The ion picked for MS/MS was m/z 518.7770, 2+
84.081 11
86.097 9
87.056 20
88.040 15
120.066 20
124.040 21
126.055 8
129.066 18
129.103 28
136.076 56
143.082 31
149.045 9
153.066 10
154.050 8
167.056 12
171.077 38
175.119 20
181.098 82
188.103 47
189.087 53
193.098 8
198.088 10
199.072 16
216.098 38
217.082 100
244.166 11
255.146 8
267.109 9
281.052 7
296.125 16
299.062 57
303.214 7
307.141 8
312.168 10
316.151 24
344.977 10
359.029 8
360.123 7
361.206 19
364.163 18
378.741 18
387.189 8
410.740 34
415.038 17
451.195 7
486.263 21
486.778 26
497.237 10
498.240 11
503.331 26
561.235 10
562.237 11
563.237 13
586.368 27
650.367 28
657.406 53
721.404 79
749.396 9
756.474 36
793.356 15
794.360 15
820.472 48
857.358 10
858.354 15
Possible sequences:
* SEVAM[Oxidation]SIKR | 99%
PTMs: oxidation on M5; Molecular formula: C42H77N13O15S; Theoretical neutral mass: 1035.5383 Da; Precursor error: +1.1 ppm; Share of listed intensity explained: 44%; Bond coverage: 6 of 8; Order not fixed by the main ion series: S1-E2, S6-I7
Annotation: 84.081 (K-NH3 immonium); 86.097 (L/I immonium); 175.119 (y1); 189.087 (a2); 199.072 (b2-H2O); 217.082 (b2); 303.214 (y2); 316.151 (b3); 361.206 (y6(2+)); 378.741 (y7-CH4SO(2+)); 387.189 (b4); 410.740 (y7(2+)); 486.778 (precursor-CH4SO(2+)); 503.331 (y4); 586.368 (y5-CH4SO); 650.367 (y5); 657.406 (y6-CH4SO); 721.404 (y6); 756.474 (y7-CH4SO); 820.472 (y7)

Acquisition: Sample from Borreliella burgdorferi. Sample conditions: run type: fraction series; strain: B31-5A4; extract: total proteome, high pH reversed-phase fractionation; fraction: fraction 12.